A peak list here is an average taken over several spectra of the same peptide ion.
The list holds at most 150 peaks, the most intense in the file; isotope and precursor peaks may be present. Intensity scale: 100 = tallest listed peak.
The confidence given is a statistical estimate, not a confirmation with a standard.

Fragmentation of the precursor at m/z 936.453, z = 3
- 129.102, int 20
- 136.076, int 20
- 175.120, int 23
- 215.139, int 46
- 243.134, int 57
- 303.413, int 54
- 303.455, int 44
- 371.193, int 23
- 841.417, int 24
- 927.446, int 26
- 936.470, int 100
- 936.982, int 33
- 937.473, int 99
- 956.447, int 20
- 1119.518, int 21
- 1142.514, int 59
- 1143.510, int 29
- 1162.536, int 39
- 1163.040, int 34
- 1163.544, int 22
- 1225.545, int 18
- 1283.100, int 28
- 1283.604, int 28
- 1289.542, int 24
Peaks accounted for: y9 1142.514 | b2 243.134 | a2 215.139 | y19²⁺ 1162.536 | y19²⁺+i 1163.040 | y9+i 1143.510 | y22²⁺ 1283.100 | y22²⁺+i 1283.604 | y6 841.417 | y10 1289.542 | y1 175.120 | b4 371.193 | y19²⁺+2i 1163.544 | imm Y 136.076 | y7 956.447 | y10-CH4SO 1225.545
Sequence: IEAGLSTYEKELALM(+15.99)GEDYQDIFR
Posterior probability: 90%
Share of listed intensity explained: 55% | Residues the ladder does not order: I1-E2, A3-G4, S6-L14, G16-E17, Y19-F23

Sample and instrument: Taxonomy: Escherichia coli. The experiment used HCD for fragmentation.